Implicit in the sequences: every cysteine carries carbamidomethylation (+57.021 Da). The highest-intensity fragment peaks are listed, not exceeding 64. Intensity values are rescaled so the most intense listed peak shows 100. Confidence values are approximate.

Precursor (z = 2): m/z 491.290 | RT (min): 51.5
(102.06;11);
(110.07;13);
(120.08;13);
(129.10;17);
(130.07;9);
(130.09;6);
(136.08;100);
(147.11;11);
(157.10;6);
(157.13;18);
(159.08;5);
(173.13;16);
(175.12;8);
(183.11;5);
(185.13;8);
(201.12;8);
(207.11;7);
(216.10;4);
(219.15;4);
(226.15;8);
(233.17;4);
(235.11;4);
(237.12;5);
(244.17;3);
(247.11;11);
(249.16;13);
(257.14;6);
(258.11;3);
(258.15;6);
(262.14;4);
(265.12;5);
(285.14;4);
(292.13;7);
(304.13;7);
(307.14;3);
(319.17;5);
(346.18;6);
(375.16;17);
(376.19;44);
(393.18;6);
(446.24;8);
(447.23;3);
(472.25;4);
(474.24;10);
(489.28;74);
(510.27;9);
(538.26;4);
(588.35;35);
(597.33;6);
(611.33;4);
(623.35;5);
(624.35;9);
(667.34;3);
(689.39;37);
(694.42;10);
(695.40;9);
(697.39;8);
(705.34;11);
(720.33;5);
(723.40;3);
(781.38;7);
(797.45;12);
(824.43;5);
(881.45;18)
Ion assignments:
y1+ 147.11
y5+ 597.33
y7+ 797.45
b2+ 185.13
y1-H2O+ 129.10
y1-NH3+ 130.09
a2+ 157.13
a3+ 244.17
imm E 102.06
imm H 110.07
Match: ALSLAHELK
Confidence: 0.85
Formula: C44H76N12O13
Observed mass: 980.565 Da
Order not fixed by the main ion series: A1-L2, S3-L4, A5-L8

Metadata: Enzymatic digestion was performed using trypsin. Precursor fragmentation: HCD.